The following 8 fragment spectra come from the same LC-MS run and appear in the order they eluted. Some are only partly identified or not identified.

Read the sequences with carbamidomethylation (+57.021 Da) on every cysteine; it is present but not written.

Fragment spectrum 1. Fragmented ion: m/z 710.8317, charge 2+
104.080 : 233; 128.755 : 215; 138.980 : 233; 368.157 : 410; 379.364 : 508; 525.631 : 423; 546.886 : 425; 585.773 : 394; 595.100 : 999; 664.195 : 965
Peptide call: none found

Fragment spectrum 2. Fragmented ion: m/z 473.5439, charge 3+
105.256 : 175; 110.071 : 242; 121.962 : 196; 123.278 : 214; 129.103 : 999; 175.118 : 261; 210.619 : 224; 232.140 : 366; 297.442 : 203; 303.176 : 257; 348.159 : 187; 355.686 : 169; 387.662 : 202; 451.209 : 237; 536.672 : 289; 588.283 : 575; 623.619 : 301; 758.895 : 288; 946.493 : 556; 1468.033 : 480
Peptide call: KCGAEGGGGGGGGNAGR
Confidence: fairly high
Share of listed intensity explained: 26% | Backbone bonds with an ion: 5 of 16
Annotation:
105.256 : 175 "n/a"; 110.071 : 242 "n/a"; 121.962 : 196 "n/a"; 123.278 : 214 "n/a"; 129.103 : 999 "n/a"; 175.118 : 261 "y1"; 210.619 : 224 "n/a"; 232.140 : 366 "y2"; 297.442 : 203 "n/a"; 303.176 : 257 "y3"; 348.159 : 187 "n/a"; 355.686 : 169 "n/a"; 387.662 : 202 "b9^2"; 451.209 : 237 "n/a"; 536.672 : 289 "n/a"; 588.283 : 575 "y7"; 623.619 : 301 "n/a"; 758.895 : 288 "n/a"; 946.493 : 556 "n/a"; 1468.033 : 480 "n/a"

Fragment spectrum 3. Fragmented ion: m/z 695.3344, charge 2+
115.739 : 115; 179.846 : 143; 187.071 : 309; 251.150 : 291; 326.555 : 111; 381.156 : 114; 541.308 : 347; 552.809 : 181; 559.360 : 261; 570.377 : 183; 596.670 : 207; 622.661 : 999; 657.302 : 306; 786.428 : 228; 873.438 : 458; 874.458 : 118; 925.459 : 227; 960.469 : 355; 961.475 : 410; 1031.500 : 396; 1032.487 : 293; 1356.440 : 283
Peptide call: DAATASSSASPAPTR
Confidence: fairly high
Share of listed intensity explained: 36% | Backbone bonds with an ion: 5 of 14
Annotation:
115.739 : 115 "n/a"; 179.846 : 143 "n/a"; 187.071 : 309 "b2"; 251.150 : 291 "n/a"; 326.555 : 111 "n/a"; 381.156 : 114 "n/a"; 541.308 : 347 "y5"; 552.809 : 181 "n/a"; 559.360 : 261 "n/a"; 570.377 : 183 "n/a"; 596.670 : 207 "n/a"; 622.661 : 999 "n/a"; 657.302 : 306 "n/a"; 786.428 : 228 "n/a"; 873.438 : 458 "y9"; 874.458 : 118 "n/a"; 925.459 : 227 "n/a"; 960.469 : 355 "y10"; 961.475 : 410 "y10 M+1"; 1031.500 : 396 "y11"; 1032.487 : 293 "n/a"; 1356.440 : 283 "n/a"

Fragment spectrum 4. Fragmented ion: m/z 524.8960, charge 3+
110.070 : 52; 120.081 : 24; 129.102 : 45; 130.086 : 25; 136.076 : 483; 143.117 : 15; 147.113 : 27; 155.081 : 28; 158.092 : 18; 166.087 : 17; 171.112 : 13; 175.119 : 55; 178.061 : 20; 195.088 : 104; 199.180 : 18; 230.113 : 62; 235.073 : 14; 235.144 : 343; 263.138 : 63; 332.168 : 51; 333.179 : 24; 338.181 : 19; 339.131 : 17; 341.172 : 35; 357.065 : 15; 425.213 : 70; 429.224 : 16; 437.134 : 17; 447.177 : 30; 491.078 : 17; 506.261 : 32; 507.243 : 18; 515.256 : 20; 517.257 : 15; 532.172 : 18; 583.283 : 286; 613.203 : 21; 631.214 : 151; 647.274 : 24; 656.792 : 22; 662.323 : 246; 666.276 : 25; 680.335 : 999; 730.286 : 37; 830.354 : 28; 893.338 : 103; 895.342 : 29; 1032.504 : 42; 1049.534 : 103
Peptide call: YVGHSM[Oxidation]SDPGTSYR
Confidence: fairly high
Share of listed intensity explained: 74% | Backbone bonds with an ion: 6 of 13
Annotation:
110.070 : 52 "immonium H"; 120.081 : 24 "n/a"; 129.102 : 45 "n/a"; 130.086 : 25 "n/a"; 136.076 : 483 "immonium Y"; 143.117 : 15 "n/a"; 147.113 : 27 "n/a"; 155.081 : 28 "int PG"; 158.092 : 18 "y1-NH3"; 166.087 : 17 "n/a"; 171.112 : 13 "n/a"; 175.119 : 55 "y1"; 178.061 : 20 "n/a"; 195.088 : 104 "int GH"; 199.180 : 18 "n/a"; 230.113 : 62 "n/a"; 235.073 : 14 "int SM[Oxidation]"; 235.144 : 343 "a2"; 263.138 : 63 "b2"; 332.168 : 51 "n/a"; 333.179 : 24 "n/a"; 338.181 : 19 "y2"; 339.131 : 17 "n/a"; 341.172 : 35 "n/a"; 357.065 : 15 "n/a"; 425.213 : 70 "y3"; 429.224 : 16 "n/a"; 437.134 : 17 "int SM[Oxidation]SD"; 447.177 : 30 "b8^2"; 491.078 : 17 "n/a"; 506.261 : 32 "n/a"; 507.243 : 18 "n/a"; 515.256 : 20 "n/a"; 517.257 : 15 "n/a"; 532.172 : 18 "n/a"; 583.283 : 286 "y5"; 613.203 : 21 "n/a"; 631.214 : 151 "n/a"; 647.274 : 24 "n/a"; 656.792 : 22 "n/a"; 662.323 : 246 "y6-H2O"; 666.276 : 25 "n/a"; 680.335 : 999 "y6"; 730.286 : 37 "n/a"; 830.354 : 28 "n/a"; 893.338 : 103 "b8"; 895.342 : 29 "n/a"; 1032.504 : 42 "n/a"; 1049.534 : 103 "n/a"

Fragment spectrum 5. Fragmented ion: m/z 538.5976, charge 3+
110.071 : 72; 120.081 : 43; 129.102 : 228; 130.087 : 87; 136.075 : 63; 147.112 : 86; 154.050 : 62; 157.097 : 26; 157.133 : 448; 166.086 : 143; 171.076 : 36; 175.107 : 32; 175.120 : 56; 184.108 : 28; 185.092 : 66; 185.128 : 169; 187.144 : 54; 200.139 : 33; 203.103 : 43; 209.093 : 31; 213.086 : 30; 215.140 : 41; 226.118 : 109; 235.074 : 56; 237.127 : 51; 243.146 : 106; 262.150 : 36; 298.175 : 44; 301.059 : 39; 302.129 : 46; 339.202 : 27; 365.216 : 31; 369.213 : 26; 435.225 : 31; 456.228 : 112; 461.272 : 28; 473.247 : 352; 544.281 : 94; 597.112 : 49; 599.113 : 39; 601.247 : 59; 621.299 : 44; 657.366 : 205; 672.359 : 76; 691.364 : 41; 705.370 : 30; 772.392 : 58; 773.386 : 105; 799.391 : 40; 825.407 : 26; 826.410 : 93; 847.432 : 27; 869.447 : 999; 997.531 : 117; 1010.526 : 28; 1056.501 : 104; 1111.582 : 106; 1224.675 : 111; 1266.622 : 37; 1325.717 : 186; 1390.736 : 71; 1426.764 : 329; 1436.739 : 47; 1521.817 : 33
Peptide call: SM[Oxidation]ILDTQHPDALEK
Confidence: very low
Annotation:
110.071 : 72 "immonium H"; 120.081 : 43 "n/a"; 129.102 : 228 "y1-H2O"; 130.087 : 87 "y1-NH3"; 136.075 : 63 "n/a"; 147.112 : 86 "y1"; 154.050 : 62 "n/a"; 157.097 : 26 "n/a"; 157.133 : 448 "n/a"; 166.086 : 143 "n/a"; 171.076 : 36 "b2-CH4SO"; 175.107 : 32 "n/a"; 175.120 : 56 "n/a"; 184.108 : 28 "n/a"; 185.092 : 66 "n/a"; 185.128 : 169 "n/a"; 187.144 : 54 "n/a"; 200.139 : 33 "n/a"; 203.103 : 43 "n/a"; 209.093 : 31 "n/a"; 213.086 : 30 "n/a"; 215.140 : 41 "n/a"; 226.118 : 109 "n/a"; 235.074 : 56 "b2"; 237.127 : 51 "n/a"; 243.146 : 106 "n/a"; 262.150 : 36 "n/a"; 298.175 : 44 "n/a"; 301.059 : 39 "n/a"; 302.129 : 46 "n/a"; 339.202 : 27 "n/a"; 365.216 : 31 "n/a"; 369.213 : 26 "n/a"; 435.225 : 31 "n/a"; 456.228 : 112 "n/a"; 461.272 : 28 "n/a"; 473.247 : 352 "n/a"; 544.281 : 94 "n/a"; 597.112 : 49 "n/a"; 599.113 : 39 "n/a"; 601.247 : 59 "n/a"; 621.299 : 44 "n/a"; 657.366 : 205 "n/a"; 672.359 : 76 "y6"; 691.364 : 41 "n/a"; 705.370 : 30 "n/a"; 772.392 : 58 "n/a"; 773.386 : 105 "n/a"; 799.391 : 40 "n/a"; 825.407 : 26 "n/a"; 826.410 : 93 "n/a"; 847.432 : 27 "n/a"; 869.447 : 999 "n/a"; 997.531 : 117 "n/a"; 1010.526 : 28 "n/a"; 1056.501 : 104 "n/a"; 1111.582 : 106 "n/a"; 1224.675 : 111 "n/a"; 1266.622 : 37 "y11"; 1325.717 : 186 "n/a"; 1390.736 : 71 "n/a"; 1426.764 : 329 "n/a"; 1436.739 : 47 "n/a"; 1521.817 : 33 "n/a"
Looks chimeric with: ALTTLNKPDLAPNSR, 3+, precursor 537.63. Ions: y1 175.120, b2 185.128, y2 262.150, y4 473.247, y5 544.281, y6 657.366, y7 772.392, y8 869.447, y10 1111.582, y11 1224.675, y12 1325.717, y13 1426.764

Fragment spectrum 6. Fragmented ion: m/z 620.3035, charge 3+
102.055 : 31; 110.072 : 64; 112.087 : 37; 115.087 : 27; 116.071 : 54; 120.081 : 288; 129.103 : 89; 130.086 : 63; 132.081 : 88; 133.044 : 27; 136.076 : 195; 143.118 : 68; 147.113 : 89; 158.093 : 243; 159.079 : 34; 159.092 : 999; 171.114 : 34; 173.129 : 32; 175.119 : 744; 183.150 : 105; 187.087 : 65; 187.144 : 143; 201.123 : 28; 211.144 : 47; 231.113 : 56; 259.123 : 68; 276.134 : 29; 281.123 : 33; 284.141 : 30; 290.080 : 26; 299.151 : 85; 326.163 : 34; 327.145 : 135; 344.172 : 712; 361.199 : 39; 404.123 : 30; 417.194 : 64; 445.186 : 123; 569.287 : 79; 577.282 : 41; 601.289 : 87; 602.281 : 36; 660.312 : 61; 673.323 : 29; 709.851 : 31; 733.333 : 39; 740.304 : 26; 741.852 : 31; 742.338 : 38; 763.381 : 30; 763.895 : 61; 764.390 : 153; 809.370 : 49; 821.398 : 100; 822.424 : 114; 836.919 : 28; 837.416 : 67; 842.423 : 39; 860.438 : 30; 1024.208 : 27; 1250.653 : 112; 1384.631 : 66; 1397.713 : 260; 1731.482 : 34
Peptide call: GEFGAFLISDGSSRPYR
Confidence: medium
Annotation:
102.055 : 31 "immonium E"; 110.072 : 64 "n/a"; 112.087 : 37 "immonium R-NH3"; 115.087 : 27 "n/a"; 116.071 : 54 "n/a"; 120.081 : 288 "immonium F"; 129.103 : 89 "n/a"; 130.086 : 63 "n/a"; 132.081 : 88 "n/a"; 133.044 : 27 "n/a"; 136.076 : 195 "immonium Y"; 143.118 : 68 "n/a"; 147.113 : 89 "n/a"; 158.093 : 243 "y1-NH3"; 159.079 : 34 "a2"; 159.092 : 999 "n/a"; 171.114 : 34 "n/a"; 173.129 : 32 "n/a"; 175.119 : 744 "y1"; 183.150 : 105 "n/a"; 187.087 : 65 "n/a"; 187.144 : 143 "n/a"; 201.123 : 28 "n/a"; 211.144 : 47 "n/a"; 231.113 : 56 "n/a"; 259.123 : 68 "n/a"; 276.134 : 29 "int FGA"; 281.123 : 33 "n/a"; 284.141 : 30 "n/a"; 290.080 : 26 "n/a"; 299.151 : 85 "n/a"; 326.163 : 34 "n/a"; 327.145 : 135 "n/a"; 344.172 : 712 "n/a"; 361.199 : 39 "n/a"; 404.123 : 30 "n/a"; 417.194 : 64 "n/a"; 445.186 : 123 "n/a"; 569.287 : 79 "y10^2"; 577.282 : 41 "n/a"; 601.289 : 87 "n/a"; 602.281 : 36 "n/a"; 660.312 : 61 "n/a"; 673.323 : 29 "n/a"; 709.851 : 31 "n/a"; 733.333 : 39 "n/a"; 740.304 : 26 "n/a"; 741.852 : 31 "n/a"; 742.338 : 38 "n/a"; 763.381 : 30 "n/a"; 763.895 : 61 "n/a"; 764.390 : 153 "n/a"; 809.370 : 49 "n/a"; 821.398 : 100 "n/a"; 822.424 : 114 "y7"; 836.919 : 28 "y15^2"; 837.416 : 67 "n/a"; 842.423 : 39 "n/a"; 860.438 : 30 "n/a"; 1024.208 : 27 "n/a"; 1250.653 : 112 "y11"; 1384.631 : 66 "n/a"; 1397.713 : 260 "y12"; 1731.482 : 34 "n/a"

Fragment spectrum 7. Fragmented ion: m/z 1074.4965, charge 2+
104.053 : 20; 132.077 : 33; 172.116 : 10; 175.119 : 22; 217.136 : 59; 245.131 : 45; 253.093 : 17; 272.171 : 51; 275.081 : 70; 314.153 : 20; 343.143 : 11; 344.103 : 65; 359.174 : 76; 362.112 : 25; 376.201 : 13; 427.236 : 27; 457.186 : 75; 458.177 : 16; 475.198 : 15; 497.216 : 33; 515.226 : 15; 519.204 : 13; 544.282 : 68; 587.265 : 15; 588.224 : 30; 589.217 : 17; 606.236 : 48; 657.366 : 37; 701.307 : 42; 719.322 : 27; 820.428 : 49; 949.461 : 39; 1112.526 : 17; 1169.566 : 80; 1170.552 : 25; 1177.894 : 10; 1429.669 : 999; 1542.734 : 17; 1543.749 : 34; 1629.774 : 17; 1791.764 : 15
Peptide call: MINCSLPYGYEYLGNTPR
Confidence: high
Share of listed intensity explained: 81% | Backbone bonds with an ion: 12 of 17
Annotation:
104.053 : 20 "immonium M"; 132.077 : 33 "n/a"; 172.116 : 10 "n/a"; 175.119 : 22 "y1"; 217.136 : 59 "a2"; 245.131 : 45 "b2"; 253.093 : 17 "n/a"; 272.171 : 51 "y2"; 275.081 : 70 "int NC"; 314.153 : 20 "n/a"; 343.143 : 11 "n/a"; 344.103 : 65 "int NCS-H2O"; 359.174 : 76 "b3"; 362.112 : 25 "int NCS"; 376.201 : 13 "n/a"; 427.236 : 27 "n/a"; 457.186 : 75 "n/a"; 458.177 : 16 "n/a"; 475.198 : 15 "int INCS"; 497.216 : 33 "n/a"; 515.226 : 15 "n/a"; 519.204 : 13 "b4"; 544.282 : 68 "y5"; 587.265 : 15 "n/a"; 588.224 : 30 "b5-H2O"; 589.217 : 17 "n/a"; 606.236 : 48 "b5"; 657.366 : 37 "y6"; 701.307 : 42 "b6-H2O"; 719.322 : 27 "b6"; 820.428 : 49 "y7"; 949.461 : 39 "n/a"; 1112.526 : 17 "y9"; 1169.566 : 80 "y10"; 1170.552 : 25 "n/a"; 1177.894 : 10 "n/a"; 1429.669 : 999 "y12"; 1542.734 : 17 "n/a"; 1543.749 : 34 "n/a"; 1629.774 : 17 "y14"; 1791.764 : 15 "n/a"

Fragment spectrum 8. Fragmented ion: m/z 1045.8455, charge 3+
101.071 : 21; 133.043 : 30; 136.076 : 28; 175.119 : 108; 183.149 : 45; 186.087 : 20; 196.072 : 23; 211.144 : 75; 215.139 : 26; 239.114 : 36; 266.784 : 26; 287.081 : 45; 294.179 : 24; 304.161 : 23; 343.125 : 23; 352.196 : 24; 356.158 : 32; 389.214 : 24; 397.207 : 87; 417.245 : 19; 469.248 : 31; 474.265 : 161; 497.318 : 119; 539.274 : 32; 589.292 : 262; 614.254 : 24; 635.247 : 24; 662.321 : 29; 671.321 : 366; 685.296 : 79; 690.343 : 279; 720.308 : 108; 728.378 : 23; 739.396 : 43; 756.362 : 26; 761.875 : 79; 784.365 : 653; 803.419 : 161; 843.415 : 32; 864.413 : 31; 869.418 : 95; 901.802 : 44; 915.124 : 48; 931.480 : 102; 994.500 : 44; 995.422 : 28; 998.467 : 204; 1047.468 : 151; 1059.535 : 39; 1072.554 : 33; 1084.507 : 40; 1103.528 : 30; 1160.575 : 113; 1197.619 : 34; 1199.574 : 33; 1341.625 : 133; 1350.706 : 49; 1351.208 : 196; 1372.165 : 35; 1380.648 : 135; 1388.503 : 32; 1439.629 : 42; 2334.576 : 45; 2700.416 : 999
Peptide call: THLM[Oxidation]DAVPLTLGQEFSGYTQQLTNGLER
Confidence: fairly high
Share of listed intensity explained: 27% | Backbone bonds with an ion: 13 of 27
Annotation:
101.071 : 21 "immonium Q"; 133.043 : 30 "n/a"; 136.076 : 28 "immonium Y"; 175.119 : 108 "y1"; 183.149 : 45 "n/a"; 186.087 : 20 "n/a"; 196.072 : 23 "n/a"; 211.144 : 75 "n/a"; 215.139 : 26 "n/a"; 239.114 : 36 "b2"; 266.784 : 26 "n/a"; 287.081 : 45 "n/a"; 294.179 : 24 "n/a"; 304.161 : 23 "y2"; 343.125 : 23 "n/a"; 352.196 : 24 "b3"; 356.158 : 32 "n/a"; 389.214 : 24 "n/a"; 397.207 : 87 "n/a"; 417.245 : 19 "y3"; 469.248 : 31 "n/a"; 474.265 : 161 "y4"; 497.318 : 119 "n/a"; 539.274 : 32 "b10-H2O^2"; 589.292 : 262 "n/a"; 614.254 : 24 "b5"; 635.247 : 24 "n/a"; 662.321 : 29 "n/a"; 671.321 : 366 "n/a"; 685.296 : 79 "b6"; 690.343 : 279 "y12^2"; 720.308 : 108 "n/a"; 728.378 : 23 "n/a"; 739.396 : 43 "n/a"; 756.362 : 26 "n/a"; 761.875 : 79 "b14^2"; 784.365 : 653 "b7"; 803.419 : 161 "n/a"; 843.415 : 32 "n/a"; 864.413 : 31 "n/a"; 869.418 : 95 "n/a"; 901.802 : 44 "n/a"; 915.124 : 48 "n/a"; 931.480 : 102 "n/a"; 994.500 : 44 "b9"; 995.422 : 28 "n/a"; 998.467 : 204 "n/a"; 1047.468 : 151 "n/a"; 1059.535 : 39 "n/a"; 1072.554 : 33 "n/a"; 1084.507 : 40 "n/a"; 1103.528 : 30 "b20^2"; 1160.575 : 113 "n/a"; 1197.619 : 34 "n/a"; 1199.574 : 33 "n/a"; 1341.625 : 133 "n/a"; 1350.706 : 49 "n/a"; 1351.208 : 196 "n/a"; 1372.165 : 35 "n/a"; 1380.648 : 135 "n/a"; 1388.503 : 32 "n/a"; 1439.629 : 42 "n/a"; 2334.576 : 45 "n/a"; 2700.416 : 999 "n/a"

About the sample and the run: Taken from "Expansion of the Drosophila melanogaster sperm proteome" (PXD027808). This sample is of Drosophila melanogaster origin. Proteomic analysis of sperm isolated from seminal vesicles of Drosophila melanogaster males to expand the sperm proteome. Sperm came from 7-day-old virgin and mated males, about 300 males pooled per replicate, with two biological replicates per condition planned. Conditions of this sample: strain: w1118; material: sperm from seminal vesicles; time: 7 days old; medium: cornmeal medium. The digestion used trypsin. Mass spectrometer used: Q Exactive.